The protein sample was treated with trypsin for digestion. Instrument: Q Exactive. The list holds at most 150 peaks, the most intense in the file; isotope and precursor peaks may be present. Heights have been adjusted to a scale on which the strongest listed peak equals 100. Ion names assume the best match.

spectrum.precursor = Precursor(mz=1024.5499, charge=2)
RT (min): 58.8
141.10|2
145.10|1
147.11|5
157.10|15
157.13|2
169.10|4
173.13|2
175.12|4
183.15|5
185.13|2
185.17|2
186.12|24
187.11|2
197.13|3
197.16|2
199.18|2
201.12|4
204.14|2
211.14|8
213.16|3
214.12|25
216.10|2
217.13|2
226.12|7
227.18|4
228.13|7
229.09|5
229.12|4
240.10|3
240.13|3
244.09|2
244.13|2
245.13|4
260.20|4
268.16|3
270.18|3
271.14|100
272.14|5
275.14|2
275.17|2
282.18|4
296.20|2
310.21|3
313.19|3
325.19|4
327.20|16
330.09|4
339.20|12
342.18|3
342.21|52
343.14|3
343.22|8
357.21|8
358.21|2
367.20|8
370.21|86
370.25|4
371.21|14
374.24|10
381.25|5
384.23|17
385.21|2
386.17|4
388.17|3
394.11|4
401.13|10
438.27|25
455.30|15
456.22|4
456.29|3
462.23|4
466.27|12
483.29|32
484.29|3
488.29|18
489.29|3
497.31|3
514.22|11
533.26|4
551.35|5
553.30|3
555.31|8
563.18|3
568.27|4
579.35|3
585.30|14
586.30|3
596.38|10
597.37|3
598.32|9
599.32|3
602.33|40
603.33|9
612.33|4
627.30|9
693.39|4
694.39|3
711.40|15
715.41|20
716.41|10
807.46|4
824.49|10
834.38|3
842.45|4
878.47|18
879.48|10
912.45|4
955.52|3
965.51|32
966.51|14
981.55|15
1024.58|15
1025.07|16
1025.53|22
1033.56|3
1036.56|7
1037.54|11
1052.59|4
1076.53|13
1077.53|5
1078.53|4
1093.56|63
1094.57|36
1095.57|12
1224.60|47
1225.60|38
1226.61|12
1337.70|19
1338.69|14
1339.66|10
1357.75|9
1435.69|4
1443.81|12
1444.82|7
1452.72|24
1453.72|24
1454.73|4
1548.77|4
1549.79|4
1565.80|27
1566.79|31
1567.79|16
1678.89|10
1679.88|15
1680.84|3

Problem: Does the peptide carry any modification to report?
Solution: No, none.

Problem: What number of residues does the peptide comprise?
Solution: Number of residues: 19.

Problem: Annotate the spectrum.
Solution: 147.11 is y1, 260.20 is y2, 374.24 is y3, 488.29 is y4, 602.33 is y5, 715.41 is y6, 878.47 is y7, 965.51 is y8, 1036.56 is y9, 1093.56 is y10, 1224.60 is y11, 1337.70 is y12, 1452.72 is y13, 1565.80 is y14, 1678.89 is y15, 157.10 is b2, 271.14 is b3, 370.21 is b4, 483.29 is b5, 596.38 is b6, 711.40 is b7, 824.49 is b8, 955.52 is b9, 357.21 is y3-NH3, 585.30 is y5-NH3, 1076.53 is y10-NH3, 1435.69 is y13-NH3, 1548.77 is y14-NH3, 466.27 is b5-NH3, 579.35 is b6-NH3, 693.39 is b7-H2O, 694.39 is b7-NH3, 807.46 is b8-NH3, 342.21 is a4, 455.30 is a5, 185.17 is internal VI-CO, 186.12 is internal VN-CO, 199.18 is internal IL-CO, 201.12 is internal LD-CO, 213.16 is internal VI, 214.12 is internal VN, 216.10 is internal GAS, 217.13 is internal IM-CO, 227.18 is internal IL, 228.13 is internal LN, 229.09 is internal NN, 229.12 is internal LD, 245.13 is internal IM, 313.19 is internal VNV, 327.20 is internal NVI, 342.18 is internal LNN, 343.14 is internal NNN, 456.22 is internal LNNN, 272.14 is b3 13C, 343.22 is a4 13C, 371.21 is b4 13C, 484.29 is b5 13C, 586.30 is y5-NH3 13C, 597.37 is b6 13C, 603.33 is y5 13C, 716.41 is y6 13C, 879.48 is y7 13C, 966.51 is y8 13C, 1077.53 is y10-NH3 13C, 1078.53 is y10-NH3 13C2, 1094.57 is y10 13C, 1095.57 is y10 13C2, 1225.60 is y11 13C, 1226.61 is y11 13C2, 1453.72 is y13 13C, 1454.73 is y13 13C2, 1549.79 is y14-NH3 13C, 1566.79 is y14 13C, 1567.79 is y14 13C2

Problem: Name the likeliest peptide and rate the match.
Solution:
1. GVNVILDIMGASYLNNNLK (prob. 99%)

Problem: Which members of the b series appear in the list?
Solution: b2, b3, b4, b5, b6, b7, b8 and b9.